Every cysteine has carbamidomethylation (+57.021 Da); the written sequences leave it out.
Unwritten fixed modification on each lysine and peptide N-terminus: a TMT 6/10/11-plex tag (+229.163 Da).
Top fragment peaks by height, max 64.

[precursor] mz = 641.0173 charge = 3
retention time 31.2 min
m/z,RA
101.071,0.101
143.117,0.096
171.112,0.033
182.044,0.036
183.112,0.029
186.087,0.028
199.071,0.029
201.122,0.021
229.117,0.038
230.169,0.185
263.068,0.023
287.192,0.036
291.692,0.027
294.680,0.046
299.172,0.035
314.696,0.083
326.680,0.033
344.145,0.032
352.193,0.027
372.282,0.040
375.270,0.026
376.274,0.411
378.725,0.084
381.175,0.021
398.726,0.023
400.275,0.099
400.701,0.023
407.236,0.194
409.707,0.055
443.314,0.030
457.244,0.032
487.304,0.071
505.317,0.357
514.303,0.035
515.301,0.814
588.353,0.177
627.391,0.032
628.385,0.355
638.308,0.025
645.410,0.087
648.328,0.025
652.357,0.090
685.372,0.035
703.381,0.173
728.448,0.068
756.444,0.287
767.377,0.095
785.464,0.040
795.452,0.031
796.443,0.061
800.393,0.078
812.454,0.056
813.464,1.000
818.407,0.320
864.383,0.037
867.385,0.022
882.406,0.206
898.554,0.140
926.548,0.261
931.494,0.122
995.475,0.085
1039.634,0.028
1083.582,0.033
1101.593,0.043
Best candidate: GLDLQGLLDDM(+15.99)EK
Confidence in the match: 99%
Mods: oxidation on M11; Formula: C77[13C]8H143N17[15N]2O28S; Calculated mass: 1920.0280 Da; Mass error: +1.1 ppm; Share of listed intensity explained: 82%; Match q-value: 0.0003; Measured neutral mass: 1920.030 Da; Residues whose order the peaks leave open: none
Ion assignments: 101.071 [imm Q], 143.117 [internal GL-28], 171.112 [internal GL], 186.087 [internal QG], 201.122 [internal LD-28], 229.117 [internal LD], 230.169 [intact tag], 263.068 [internal DM(+15.99)], 287.192 [b1], 294.680 [y3-64^2+], 299.172 [internal LQG], 326.680 [y3^2+], 344.145 [internal LDD], 372.282 [a2], 376.274 [y1], 400.275 [b2], 487.304 [a3], 505.317 [y2], 515.301 [b3], 588.353 [y3-64], 628.385 [b4], 652.357 [y3], 703.381 [y4-64], 728.448 [a5], 756.444 [b5], 767.377 [y4], 795.452 [b6-18], 796.443 [b6-17], 813.464 [b6], 818.407 [y5-64], 882.406 [y5], 898.554 [a7], 926.548 [b7], 931.494 [y6-64], 1039.634 [b8], 1101.593 [y8-64]

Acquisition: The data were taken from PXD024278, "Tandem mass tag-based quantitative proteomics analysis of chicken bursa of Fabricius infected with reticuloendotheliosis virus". Sample: Gallus gallus. Experimental condition: strain: specific-pathogen-free chicken; material: bursa of Fabricius; fraction: 8. Proteolytic enzyme: trypsin. Fragment spectra were generated by HCD and measured on Q Exactive Plus.